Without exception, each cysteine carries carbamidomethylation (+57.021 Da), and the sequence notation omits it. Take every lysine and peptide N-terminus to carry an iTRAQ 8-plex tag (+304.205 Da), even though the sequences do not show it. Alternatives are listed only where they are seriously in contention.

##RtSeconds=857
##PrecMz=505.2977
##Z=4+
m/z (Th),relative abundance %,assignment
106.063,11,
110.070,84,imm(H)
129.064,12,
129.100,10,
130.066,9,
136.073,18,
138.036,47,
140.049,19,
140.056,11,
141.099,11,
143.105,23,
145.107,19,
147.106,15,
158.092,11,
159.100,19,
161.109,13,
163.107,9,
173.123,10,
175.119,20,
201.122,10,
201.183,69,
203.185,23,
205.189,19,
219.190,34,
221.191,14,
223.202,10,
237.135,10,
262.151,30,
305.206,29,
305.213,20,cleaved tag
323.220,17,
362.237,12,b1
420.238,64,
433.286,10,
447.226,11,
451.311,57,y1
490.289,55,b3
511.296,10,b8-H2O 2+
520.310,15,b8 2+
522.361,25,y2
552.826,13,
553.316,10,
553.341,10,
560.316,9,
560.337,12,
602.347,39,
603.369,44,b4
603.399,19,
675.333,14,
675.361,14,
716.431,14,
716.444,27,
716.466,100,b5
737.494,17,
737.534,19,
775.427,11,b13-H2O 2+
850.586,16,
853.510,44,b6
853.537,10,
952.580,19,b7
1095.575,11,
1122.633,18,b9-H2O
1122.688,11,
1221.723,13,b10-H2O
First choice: GGAILHVSTVEQAK - 0.99
Modifications: only the fixed ones; Theoretical neutral mass: 2017.1781 Da; Error: -8.1 ppm; Explained intensity: 37%; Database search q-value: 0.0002; Precursor neutral mass: 2017.162 Da; Order not shown by the fragments: G2-A3, T9-Q12

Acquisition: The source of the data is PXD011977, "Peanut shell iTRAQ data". The sample analysed here came from Arachis hypogaea. The sample: run type: fraction series; material: shell; extract: high-pH reversed-phase peptide fraction; itraq channels: mixed treatment conditions. The digestion used trypsin. Instrument | TripleTOF 5600.